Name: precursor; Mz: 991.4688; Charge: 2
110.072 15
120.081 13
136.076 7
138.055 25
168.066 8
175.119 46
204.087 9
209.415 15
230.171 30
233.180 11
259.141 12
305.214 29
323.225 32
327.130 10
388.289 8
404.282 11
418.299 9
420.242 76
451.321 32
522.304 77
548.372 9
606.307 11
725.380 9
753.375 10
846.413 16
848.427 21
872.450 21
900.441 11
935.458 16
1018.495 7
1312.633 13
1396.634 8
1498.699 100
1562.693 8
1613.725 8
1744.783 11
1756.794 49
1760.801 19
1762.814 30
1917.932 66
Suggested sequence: (+304.21)-N(+0.98)GEFFM(+15.99)SPNDFVTR
Confidence: confident, 99%
Molecular formula: C82[13C]7H129N19[15N]2O28S
Monoisotopic mass: 1980.9212 Da
Mass error: +0.9 ppm
Matched intensity: 54%
Precursor neutral mass: 1980.923 Da
Order not fixed by the main ion series: G2-E3, P8-D10, F11-T13
Peak assignments: 120.081 imm. F | 175.119 y1 | 259.141 y2-NH3 | 305.214 whole tag | 327.130 internal PND | 420.242 b1 | 522.304 y4 | 606.307 b3 | 725.380 a4 | 753.375 b4 | 848.427 y7 | 872.450 a5 | 900.441 b5 | 935.458 y8 | 1018.495 y9-CH4SO | 1312.633 y11-CH4SO | 1396.634 b10-CH4SO | 1498.699 y13-CH4SO | 1562.693 y13

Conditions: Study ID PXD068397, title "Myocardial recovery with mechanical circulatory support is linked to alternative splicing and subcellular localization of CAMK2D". The sample under study is from Homo sapiens. Digested with trypsin. Recorded on Q Exactive HF-X. Note that fragments of known charge are reported as if singly charged.